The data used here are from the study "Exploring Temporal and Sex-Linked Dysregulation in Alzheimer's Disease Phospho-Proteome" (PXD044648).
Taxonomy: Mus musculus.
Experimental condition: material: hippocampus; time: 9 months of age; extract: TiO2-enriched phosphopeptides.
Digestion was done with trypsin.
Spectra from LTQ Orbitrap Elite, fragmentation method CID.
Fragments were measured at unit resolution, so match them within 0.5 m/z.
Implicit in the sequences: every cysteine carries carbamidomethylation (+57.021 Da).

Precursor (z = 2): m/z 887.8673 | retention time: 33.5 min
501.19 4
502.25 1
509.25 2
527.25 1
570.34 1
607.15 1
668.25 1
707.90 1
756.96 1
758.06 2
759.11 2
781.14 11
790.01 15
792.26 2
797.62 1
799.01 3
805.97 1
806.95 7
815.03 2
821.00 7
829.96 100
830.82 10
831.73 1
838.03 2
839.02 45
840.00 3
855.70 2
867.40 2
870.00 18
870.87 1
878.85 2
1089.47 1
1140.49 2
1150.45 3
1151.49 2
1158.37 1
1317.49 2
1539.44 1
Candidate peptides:
1. EEAKS[Phospho]PGEAKS[Phospho]PGEAK (0.99)
PTMs: phosphorylation on S5 and phosphorylation on S11; Chemical formula: C67H113N19O33P2; Precursor mass error: -1.3 ppm; Cleavages seen: 4 of 15; Organism: Mus musculus; Neutral mass: 1773.720 Da; Residues whose order the peaks leave open: E1-S5, P6-E8, A9-K10, P12-K16
Peak labels: y(5) at 501.19 | y(6) at 668.25 | y(8) at 867.40 | y(11) at 1150.45 | y(6)-H3PO4 at 570.34 | b(5)-H3PO4 at 527.25 | b(5)-H2O at 607.15 | b(10)-H2O at 1089.47 | prec-H3PO4++ at 839.02 | y(5) 13C at 502.25 | y(11) 13C at 1151.49